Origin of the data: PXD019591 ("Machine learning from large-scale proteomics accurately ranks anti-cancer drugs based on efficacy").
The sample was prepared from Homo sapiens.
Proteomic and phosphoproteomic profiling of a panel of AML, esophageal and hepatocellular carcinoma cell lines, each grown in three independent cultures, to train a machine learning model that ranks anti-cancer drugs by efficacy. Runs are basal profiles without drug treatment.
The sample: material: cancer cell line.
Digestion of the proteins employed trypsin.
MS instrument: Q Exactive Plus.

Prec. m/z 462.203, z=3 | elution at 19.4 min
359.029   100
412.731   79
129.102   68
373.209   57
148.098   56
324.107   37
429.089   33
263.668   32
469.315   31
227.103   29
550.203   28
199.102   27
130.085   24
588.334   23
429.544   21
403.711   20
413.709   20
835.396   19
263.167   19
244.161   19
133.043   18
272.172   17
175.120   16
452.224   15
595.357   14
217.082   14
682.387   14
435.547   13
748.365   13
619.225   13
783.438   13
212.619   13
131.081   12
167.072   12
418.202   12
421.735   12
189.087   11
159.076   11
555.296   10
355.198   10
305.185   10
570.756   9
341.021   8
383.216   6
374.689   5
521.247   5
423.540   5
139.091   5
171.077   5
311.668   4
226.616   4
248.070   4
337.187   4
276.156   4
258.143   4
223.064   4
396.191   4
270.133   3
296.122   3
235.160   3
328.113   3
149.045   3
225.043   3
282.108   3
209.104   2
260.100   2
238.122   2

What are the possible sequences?
RS[+79.9663]PESC[+57.0215]SKPEK (prob. 0.99)

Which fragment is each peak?
ion	m/z
y1-H2O	129.102
y1-NH3	130.085
imm C(cam)	133.043
b4-H3PO4 2+	226.616
y2-H2O	258.143
b5-H3PO4 2+	270.133
y2	276.156
b2	324.107
y3-H2O	355.198
y3	373.209
y6 2+	374.689
y7 2+	418.202
p-H3PO4 3+	429.544
b4-H3PO4	452.224
b4	550.203
b10-H3PO4 2+	570.756
y5	588.334
b5-H2O	619.225
y6	748.365
y7	835.396

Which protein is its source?
Protein ENL (MLLT1, Q03111), residues 474 to 484.

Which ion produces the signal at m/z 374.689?
The identity of the m/z 374.689 peak is y6 2+: the last 6 residues (CSKPEK), charge 2+.

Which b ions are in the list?
b2 and b4.